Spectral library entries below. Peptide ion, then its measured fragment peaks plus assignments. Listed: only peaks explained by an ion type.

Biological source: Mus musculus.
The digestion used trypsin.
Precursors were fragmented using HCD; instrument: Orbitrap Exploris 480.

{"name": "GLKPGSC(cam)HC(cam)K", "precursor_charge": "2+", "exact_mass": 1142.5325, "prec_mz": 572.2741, "mz_values": [101.1078, 110.0712, 129.1022, 133.0432, 143.1181, 171.1138, 242.1890, 281.1998, 298.0976, 307.1441, 402.1437, 423.1759, 444.2035, 487.2183, 539.2027, 563.2776, 604.2288, 691.2679, 699.2327, 748.2860, 827.3294, 845.3384], "intensity_values": [1.7, 4.5, 100.0, 1.8, 9.4, 1.4, 1.4, 1.8, 1.8, 4.6, 1.9, 6.8, 5.0, 7.6, 9.3, 3.9, 2.7, 3.7, 6.0, 5.9, 5.6, 62.9], "ann": ["immonium K", "immonium H", "y1-H2O", "immonium C(cam)", "a2", "b2", "internal LK", "b3-H2O", "internal C(cam)H", "y2", "internal PGSC(cam)", "y7++", "y3", "y8++", "internal PGSC(cam)H", "precursor-H2O++", "y4", "y5", "internal PGSC(cam)HC(cam)", "y6", "y7-H2O", "y7"]}
Probability: 0.99

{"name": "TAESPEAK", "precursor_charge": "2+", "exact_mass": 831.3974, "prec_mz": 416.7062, "mz_values": [102.0548, 129.1022, 130.0863, 145.0972, 147.1127, 155.0816, 157.0969, 173.0921, 185.0923, 199.0718, 199.1082, 200.1398, 201.0867, 201.1239, 217.0809, 218.1497, 222.6263, 227.1028, 284.1257, 288.1173, 296.1245, 298.1393, 302.1342, 314.1339, 329.1833, 347.1915, 357.1805, 385.1726, 426.2342, 443.1772, 444.2454, 486.2157, 513.2685, 531.2770, 642.3103, 660.3199, 731.3562], "intensity_values": [7.4, 10.5, 4.6, 100.0, 8.0, 3.2, 2.3, 42.2, 2.7, 2.7, 3.9, 3.0, 6.4, 1.2, 1.4, 24.6, 3.0, 13.9, 1.8, 1.1, 6.4, 13.6, 2.6, 5.0, 3.6, 2.3, 2.3, 3.7, 3.4, 2.5, 39.9, 1.4, 4.9, 26.2, 15.7, 31.8, 16.6], "ann": ["immonium E", "y1-H2O", "y1-NH3", "a2", "y1", "b2-H2O", "internal SP-CO", "b2", "internal SP", "internal ES-H2O", "internal PE-CO", "y2-H2O", "internal AE", "y2-NH3", "internal ES", "y2", "y4++", "internal PE", "b3-H2O", "internal AES", "internal ESP-H2O", "internal PEA", "b3", "internal ESP", "y3-H2O", "y3", "y7-H2O++", "internal AESP", "y4-H2O", "internal ESPE", "y4", "b5", "y5-H2O", "y5", "y6-H2O", "y6", "y7"]}
Probability: 0.99

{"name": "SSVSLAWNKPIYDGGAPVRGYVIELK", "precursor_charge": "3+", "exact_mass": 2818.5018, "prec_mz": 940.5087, "mz_values": [102.0552, 129.1022, 130.0862, 136.0761, 147.0767, 147.1128, 159.0918, 169.0970, 175.0710, 183.1496, 187.1080, 201.1240, 211.1451, 226.1181, 242.1860, 243.1451, 256.1289, 258.1237, 260.1967, 272.1590, 274.1412, 301.1298, 342.2021, 343.1610, 361.1719, 371.2296, 372.1670, 389.2390, 429.2243, 456.2446, 474.2540, 489.2356, 502.3252, 517.2972, 527.2817, 545.2926, 587.3504, 679.8927, 731.3677, 737.4055, 818.9374, 915.4961, 924.0073, 988.0573, 1036.5619, 1045.0768, 1110.0825, 1129.6071, 1138.1228, 1159.6069, 1165.1157, 1216.1547, 1230.1737, 1273.6930, 1280.6680, 1358.7822, 1461.7440, 1473.7976, 1636.8823, 1847.0006], "intensity_values": [7.6, 75.2, 33.3, 7.8, 7.4, 67.4, 22.9, 7.5, 16.3, 14.5, 10.4, 8.2, 8.2, 16.4, 9.7, 26.8, 41.7, 15.9, 73.3, 12.6, 14.9, 15.9, 6.9, 51.0, 37.4, 26.9, 10.6, 17.8, 17.7, 25.0, 10.3, 12.1, 15.0, 7.0, 23.8, 21.2, 7.1, 34.5, 16.5, 7.9, 11.0, 16.4, 100.0, 28.7, 8.1, 38.0, 10.3, 10.9, 37.8, 15.2, 8.2, 10.8, 7.4, 14.6, 27.3, 24.7, 6.8, 11.7, 7.4, 14.4], "ann": ["immonium E", "y1-H2O", "y1-NH3", "immonium Y", "a2", "y1", "immonium W", "internal AP", "b2", "internal PI-CO", "internal SV", "internal SL", "internal PI", "internal GAP", "y2-H2O", "internal NK", "b3-H2O", "internal AW", "y2", "internal SLA", "b3", "internal WN", "internal VIE", "b4-H2O", "b4", "y3-H2O", "internal AWN", "y3", "internal WNK", "b5-H2O", "b5", "internal PIYD", "y4", "a6", "b6-H2O", "b6", "y10++", "y13++", "b7", "y14++", "y15++", "y17-NH3++", "y17++", "y18++", "y19-NH3++", "y19++", "b21++", "y20-NH3++", "y20++", "b22++", "y21-NH3++", "b23++", "y22++", "y23++", "b24++", "y13", "b13", "y14", "y15", "y17"]}
Probability: 0.99

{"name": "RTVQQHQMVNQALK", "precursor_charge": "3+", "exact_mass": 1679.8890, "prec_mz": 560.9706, "mz_values": [101.0710, 110.0712, 129.1021, 130.0863, 147.1129, 243.1087, 243.1440, 260.1066, 260.1957, 266.1242, 314.1468, 329.2306, 331.2356, 342.1794, 357.2248, 366.6992, 367.1935, 375.7034, 431.2183, 439.7328, 442.2682, 485.2851, 496.7356, 505.2517, 534.7858, 546.2809, 554.7879, 573.3379, 585.3467, 596.3186, 603.2988, 611.8084, 613.3407, 666.8322, 667.3251, 672.4053, 675.8375, 702.8475, 711.3605, 722.4070, 750.3976, 803.4483, 878.4635, 914.4885, 931.5092, 1222.5957], "intensity_values": [35.3, 72.4, 47.9, 40.9, 60.1, 12.3, 4.4, 4.8, 39.4, 4.9, 7.7, 4.2, 8.8, 5.5, 13.7, 4.5, 4.7, 28.2, 8.4, 100.0, 3.8, 26.5, 5.2, 70.6, 6.4, 4.2, 51.5, 14.1, 24.4, 7.4, 22.7, 89.8, 74.5, 7.1, 20.1, 13.2, 58.6, 13.0, 16.0, 13.3, 38.5, 28.4, 9.8, 14.4, 13.4, 5.3], "ann": ["immonium Q", "immonium H", "y1-H2O", "y1-NH3", "y1", "internal NQ", "b4++", "internal QM", "y2", "internal QH", "internal NQA", "a3", "y3", "internal VNQ", "b3", "b6-H2O++", "b6-NH3++", "b6++", "b7-NH3++", "b7++", "y4-NH3", "b4", "b8-NH3++", "b8++", "y9++", "b9-NH3++", "b9++", "y5", "a5", "b5-NH3", "b10-NH3++", "b10++", "b5", "b11-H2O++", "b11-NH3++", "y6", "b11++", "b12-NH3++", "b12++", "a6", "b6", "y7", "b7", "y8-NH3", "y8", "b10"]}
Probability: 0.99